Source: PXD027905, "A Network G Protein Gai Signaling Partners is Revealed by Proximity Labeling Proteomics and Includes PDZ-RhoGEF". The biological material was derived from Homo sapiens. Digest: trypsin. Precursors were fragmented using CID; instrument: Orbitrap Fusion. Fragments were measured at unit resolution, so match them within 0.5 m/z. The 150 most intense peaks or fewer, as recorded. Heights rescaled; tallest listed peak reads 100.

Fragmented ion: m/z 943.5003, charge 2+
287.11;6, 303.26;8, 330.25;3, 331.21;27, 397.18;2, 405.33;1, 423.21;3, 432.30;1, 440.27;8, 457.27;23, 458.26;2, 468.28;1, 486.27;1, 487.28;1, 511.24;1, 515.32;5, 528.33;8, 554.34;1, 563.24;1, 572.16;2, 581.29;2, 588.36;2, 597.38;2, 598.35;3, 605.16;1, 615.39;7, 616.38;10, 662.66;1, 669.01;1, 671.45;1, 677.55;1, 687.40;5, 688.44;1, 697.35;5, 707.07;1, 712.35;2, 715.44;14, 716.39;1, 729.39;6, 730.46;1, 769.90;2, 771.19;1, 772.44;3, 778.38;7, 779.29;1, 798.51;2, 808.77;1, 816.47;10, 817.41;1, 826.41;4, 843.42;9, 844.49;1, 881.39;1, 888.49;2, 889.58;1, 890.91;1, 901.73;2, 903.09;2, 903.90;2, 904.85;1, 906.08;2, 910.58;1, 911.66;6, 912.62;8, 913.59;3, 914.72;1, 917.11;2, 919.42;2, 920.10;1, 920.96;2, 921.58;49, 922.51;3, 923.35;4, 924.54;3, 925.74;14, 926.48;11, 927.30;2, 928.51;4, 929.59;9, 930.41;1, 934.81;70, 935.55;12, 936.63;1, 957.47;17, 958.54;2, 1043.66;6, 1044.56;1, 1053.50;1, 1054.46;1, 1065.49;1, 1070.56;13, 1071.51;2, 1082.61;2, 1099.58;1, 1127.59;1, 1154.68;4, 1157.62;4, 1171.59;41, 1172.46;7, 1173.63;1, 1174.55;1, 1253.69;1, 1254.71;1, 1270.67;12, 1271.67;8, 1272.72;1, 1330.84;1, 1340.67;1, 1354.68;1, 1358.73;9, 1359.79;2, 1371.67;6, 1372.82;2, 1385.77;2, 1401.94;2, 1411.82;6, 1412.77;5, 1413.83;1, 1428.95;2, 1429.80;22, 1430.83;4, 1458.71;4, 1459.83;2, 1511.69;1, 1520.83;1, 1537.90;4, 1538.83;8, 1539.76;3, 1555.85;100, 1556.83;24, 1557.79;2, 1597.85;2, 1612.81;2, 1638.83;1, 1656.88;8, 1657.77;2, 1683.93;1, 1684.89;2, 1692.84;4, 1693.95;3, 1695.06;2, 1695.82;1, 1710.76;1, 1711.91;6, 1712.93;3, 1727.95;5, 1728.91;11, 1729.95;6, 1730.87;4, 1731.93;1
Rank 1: [TMT6plex]-TPSTVTLNNNSAPANR
Estimated confidence: 99%
Intensity explained: 67%
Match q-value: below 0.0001
Protein match: Kinase D-interacting substrate of 220 kDa (KIDINS220, Q9ULH0)
Precursor neutral mass: 1884.986 Da
Order not shown by the fragments: P13-N15
Peak annotations: a1 at 303.26; b1 at 331.21; y4-NH3 at 440.27; y4 at 457.27; y4 M+1 at 458.26; b3 at 515.32; y5 at 528.33; y6 at 615.39; b4 at 616.38; a5 at 687.40; b5-H2O at 697.35; b5 at 715.44; b5 M+1 at 716.39; y7 at 729.39; y7 M+1 at 730.46; y15++ at 778.38; b6 at 816.47; b6 M+1 at 817.41; y8-NH3 at 826.41; y8 at 843.42; y8 M+1 at 844.49; b7-H2O at 911.66; b7 at 929.59; b7 M+1 at 930.41; precursor-H2O++ at 934.81; y9 at 957.47; y9 M+1 at 958.54; b8 at 1043.66; b8 M+1 at 1044.56; y10 at 1070.56; y10 M+1 at 1071.51; b9 at 1157.62; y11 at 1171.59; y11 M+1 at 1172.46; y12 at 1270.67; b10 at 1271.67; b10 M+1 at 1272.72; b11 at 1358.73; b11 M+1 at 1359.79; y13 at 1371.67; y13 M+1 at 1372.82; b12-H2O at 1411.82; b12 at 1429.80; b12 M+1 at 1430.83; y14 at 1458.71; y14 M+1 at 1459.83; y15-H2O at 1537.90; y15-NH3 at 1538.83; y15-NH3 M+1 at 1539.76; y15 at 1555.85; y15 M+1 at 1556.83; b15 at 1711.91; b15 M+1 at 1712.93